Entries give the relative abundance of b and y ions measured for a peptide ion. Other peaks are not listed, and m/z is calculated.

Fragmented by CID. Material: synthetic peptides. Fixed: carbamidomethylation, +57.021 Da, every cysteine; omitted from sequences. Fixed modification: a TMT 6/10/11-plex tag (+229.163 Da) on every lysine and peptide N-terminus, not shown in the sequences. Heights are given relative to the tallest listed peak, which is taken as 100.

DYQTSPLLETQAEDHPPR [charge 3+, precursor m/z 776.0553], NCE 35
* 253.645 -> 8 [y4^2]
* 272.172 -> 5 [y2]
* 345.197 -> 9 [b1]
* 369.224 -> 73 [y3]
* 375.680 -> 1 [y6^2]
* 411.199 -> 5 [y7^2]
* 475.228 -> 1 [y8^2]
* 506.283 -> 49 [y4]
* 508.260 -> 15 [b2]
* 525.752 -> 15 [y9^2]
* 590.273 -> 11 [y10^2]
* 621.310 -> 21 [y5]
* 636.319 -> 35 [b3]
* 646.815 -> 9 [y11^2]
* 703.357 -> 9 [y12^2]
* 737.367 -> 19 [b4]
* 750.353 -> 35 [y6]
* 751.884 -> 45 [y13^2]
* 795.400 -> 8 [y14^2]
* 821.390 -> 34 [y7]
* 824.399 -> 65 [b5]
* 845.923 -> 8 [y15^2]
* 909.953 -> 8 [y16^2]
* 921.452 -> 5 [b6]
* 949.449 -> 20 [y8]
* 979.471 -> 100 [b15^2]
* 991.484 -> 11 [y17^2]
* 1027.997 -> 11 [b16^2]
* 1034.536 -> 40 [b7]
* 1050.496 -> 25 [y9]
* 1076.523 -> 21 [b17^2]
* 1147.620 -> 27 [b8]
* 1179.539 -> 21 [y10]
* 1276.662 -> 16 [b9]
* 1292.623 -> 9 [y11]
* 1377.710 -> 6 [b10]
* 1502.760 -> 4 [y13]
* 1505.769 -> 2 [b11]
* 1576.806 -> 2 [b12]
* 1705.848 -> 1 [b13]
* 1820.875 -> 15 [b14]

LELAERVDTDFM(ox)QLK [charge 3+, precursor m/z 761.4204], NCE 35
* 376.276 -> 15 [y1]
* 471.285 -> 8 [b6^2]
* 472.297 -> 15 [b2]
* 489.360 -> 15 [y2]
* 578.332 -> 62 [b8^2]
* 617.418 -> 8 [y3]
* 686.370 -> 100 [b10^2]
* 785.461 -> 15 [b5]
* 897.451 -> 8 [b13^2]
* 905.982 -> 8 [y13^2]
* 911.522 -> 23 [y5]
* 970.503 -> 8 [y14^2]
* 1127.597 -> 15 [y7]

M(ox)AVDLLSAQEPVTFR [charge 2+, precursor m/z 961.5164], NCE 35
* 619.356 -> 60 [y5]
* 662.338 -> 30 [b4]
* 748.399 -> 10 [y6]
* 775.422 -> 10 [b5]
* 876.457 -> 10 [y7]
* 888.506 -> 20 [b6]
* 947.495 -> 10 [y8]
* 1034.526 -> 50 [y9]
* 1147.611 -> 30 [y10]
* 1260.695 -> 100 [y11]
* 1303.677 -> 30 [b10]
* 1375.722 -> 30 [y12]
* 1474.790 -> 10 [y13]
* 1545.827 -> 20 [y14]

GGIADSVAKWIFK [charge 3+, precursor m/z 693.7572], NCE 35
* 287.192 -> 2 [b1]
* 344.213 -> 6 [b2]
* 376.276 -> 13 [y1]
* 457.297 -> 9 [b3]
* 523.344 -> 34 [y2]
* 528.334 -> 9 [b4]
* 590.386 -> 13 [y5^2]
* 625.905 -> 21 [y6^2]
* 629.382 -> 55 [b9^2]
* 636.428 -> 21 [y3]
* 643.361 -> 63 [b5]
* 675.439 -> 5 [y7^2]
* 718.955 -> 100 [y8^2]
* 722.422 -> 38 [b10^2]
* 730.393 -> 7 [b6]
* 776.469 -> 6 [y9^2]
* 778.964 -> 40 [b11^2]
* 811.987 -> 10 [y10^2]
* 822.508 -> 26 [y4]
* 829.462 -> 8 [b7]
* 852.498 -> 15 [b12^2]
* 868.529 -> 3 [y11^2]
* 897.040 -> 6 [y12^2]
* 900.499 -> 7 [b8]
* 1179.765 -> 2 [y5]
* 1250.802 -> 2 [y6]
* 1257.757 -> 1 [b9]

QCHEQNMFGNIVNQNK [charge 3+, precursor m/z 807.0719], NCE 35
* 358.229 -> 2 [b1]
* 376.276 -> 11 [y1]
* 392.684 -> 1 [b4^2]
* 416.248 -> 2 [y5^2]
* 456.713 -> 6 [b5^2]
* 472.790 -> 1 [y6^2]
* 490.319 -> 15 [y2]
* 513.735 -> 25 [b6^2]
* 518.259 -> 2 [b2]
* 529.811 -> 1 [y7^2]
* 579.255 -> 20 [b7^2]
* 618.377 -> 15 [y3]
* 631.856 -> 2 [y9^2]
* 652.789 -> 14 [b8^2]
* 655.318 -> 8 [b3]
* 681.300 -> 15 [b9^2]
* 697.377 -> 3 [y10^2]
* 732.420 -> 56 [y4]
* 738.322 -> 100 [b10^2]
* 754.398 -> 3 [y11^2]
* 784.361 -> 9 [b4]
* 794.864 -> 58 [b11^2]
* 831.489 -> 57 [y5]
* 844.398 -> 46 [b12^2]
* 882.949 -> 1 [y13^2]
* 901.419 -> 23 [b13^2]
* 912.419 -> 5 [b5]
* 944.573 -> 9 [y6]
* 951.478 -> 2 [y14^2]
* 965.448 -> 27 [b14^2]
* 1022.470 -> 14 [b15^2]
* 1026.462 -> 4 [b6]
* 1031.493 -> 3 [y15^2]
* 1058.616 -> 5 [y7]
* 1115.637 -> 14 [y8]
* 1157.503 -> 6 [b7]
* 1262.705 -> 5 [y9]
* 1304.571 -> 4 [b8]
* 1361.593 -> 2 [b9]
* 1393.746 -> 1 [y10]
* 1475.636 -> 1 [b10]
* 1588.720 -> 1 [b11]

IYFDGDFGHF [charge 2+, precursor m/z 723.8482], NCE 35
* 303.145 -> 12 [y2]
* 343.254 -> 6 [b1]
* 360.167 -> 6 [y3]
* 506.318 -> 5 [b2]
* 507.235 -> 31 [y4]
* 622.262 -> 1 [y5]
* 641.309 -> 100 [b9^2]
* 653.386 -> 5 [b3]
* 679.283 -> 24 [y6]
* 768.413 -> 41 [b4]
* 794.310 -> 3 [y7]
* 825.434 -> 2 [b5]
* 940.461 -> 77 [b6]
* 941.379 -> 24 [y8]
* 1087.530 -> 21 [b7]
* 1104.442 -> 7 [y9]
* 1144.551 -> 63 [b8]

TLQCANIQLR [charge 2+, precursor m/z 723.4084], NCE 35
* 288.203 -> 10 [y2]
* 331.218 -> 57 [b1]
* 357.716 -> 6 [y6^2]
* 416.262 -> 33 [y3]
* 437.732 -> 1 [y7^2]
* 444.302 -> 55 [b2]
* 501.761 -> 4 [y8^2]
* 529.346 -> 22 [y4]
* 572.361 -> 88 [b3]
* 643.389 -> 36 [y5]
* 732.391 -> 25 [b4]
* 803.428 -> 41 [b5]
* 874.456 -> 87 [y7]
* 917.471 -> 88 [b6]
* 1002.515 -> 100 [y8]
* 1030.555 -> 66 [b7]
* 1115.599 -> 91 [y9]
* 1158.614 -> 64 [b8]
* 1271.698 -> 61 [b9]

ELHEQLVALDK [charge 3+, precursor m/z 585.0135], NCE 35
* 305.182 -> 2 [b3^2]
* 359.213 -> 2 [b1]
* 369.703 -> 4 [b4^2]
* 376.276 -> 19 [y1]
* 433.732 -> 60 [b5^2]
* 472.297 -> 2 [b2]
* 490.274 -> 100 [b6^2]
* 491.303 -> 53 [y2]
* 539.808 -> 58 [b7^2]
* 575.327 -> 44 [b8^2]
* 604.387 -> 35 [y3]
* 609.356 -> 6 [b3]
* 631.869 -> 19 [b9^2]
* 641.372 -> 2 [y9^2]
* 675.424 -> 57 [y4]
* 689.382 -> 17 [b10^2]
* 697.914 -> 2 [y10^2]
* 738.398 -> 5 [b4]
* 774.492 -> 20 [y5]
* 866.457 -> 1 [b5]
* 887.576 -> 5 [y6]
* 979.541 -> 1 [b6]

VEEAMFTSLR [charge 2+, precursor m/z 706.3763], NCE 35
* 288.203 -> 2 [y2]
* 329.239 -> 16 [b1]
* 375.235 -> 3 [y3]
* 377.699 -> 9 [y6^2]
* 458.281 -> 24 [b2]
* 476.283 -> 69 [y4]
* 477.739 -> 28 [y8^2]
* 587.324 -> 30 [b3]
* 623.351 -> 42 [y5]
* 658.361 -> 21 [b4]
* 754.392 -> 9 [y6]
* 789.401 -> 83 [b5]
* 825.429 -> 33 [y7]
* 936.470 -> 100 [b6]
* 954.471 -> 30 [y8]
* 1037.517 -> 15 [b7]
* 1083.514 -> 43 [y9]
* 1124.550 -> 8 [b8]
* 1237.634 -> 8 [b9]

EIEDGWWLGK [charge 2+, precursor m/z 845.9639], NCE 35
* 359.213 -> 17 [b1]
* 376.276 -> 17 [y1]
* 433.297 -> 24 [y2]
* 472.297 -> 10 [b2]
* 488.284 -> 2 [y6^2]
* 546.381 -> 20 [y3]
* 601.339 -> 15 [b3]
* 716.366 -> 100 [b4]
* 732.461 -> 29 [y4]
* 773.388 -> 24 [b5]
* 918.540 -> 7 [y5]
* 959.467 -> 25 [b6]
* 975.561 -> 88 [y6]
* 1090.588 -> 15 [y7]
* 1145.547 -> 17 [b7]
* 1219.631 -> 10 [y8]
* 1258.631 -> 14 [b8]
* 1315.652 -> 7 [b9]
* 1332.715 -> 12 [y9]

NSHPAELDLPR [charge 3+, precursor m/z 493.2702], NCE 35
* 175.119 -> 4 [y1]
* 272.172 -> 6 [y2]
* 284.656 -> 13 [b3^2]
* 333.182 -> 7 [b4^2]
* 344.213 -> 2 [b1]
* 368.701 -> 22 [b5^2]
* 385.256 -> 45 [y3]
* 431.245 -> 9 [b2]
* 433.222 -> 29 [b6^2]
* 455.753 -> 100 [y8^2]
* 500.283 -> 12 [y4]
* 524.283 -> 2 [y9^2]
* 547.277 -> 66 [b8^2]
* 567.799 -> 4 [y10^2]
* 568.304 -> 100 [b3]
* 603.819 -> 2 [b9^2]
* 613.367 -> 22 [y5]
* 652.346 -> 2 [b10^2]
* 742.409 -> 40 [y6]
* 813.446 -> 11 [y7]
* 910.499 -> 9 [y8]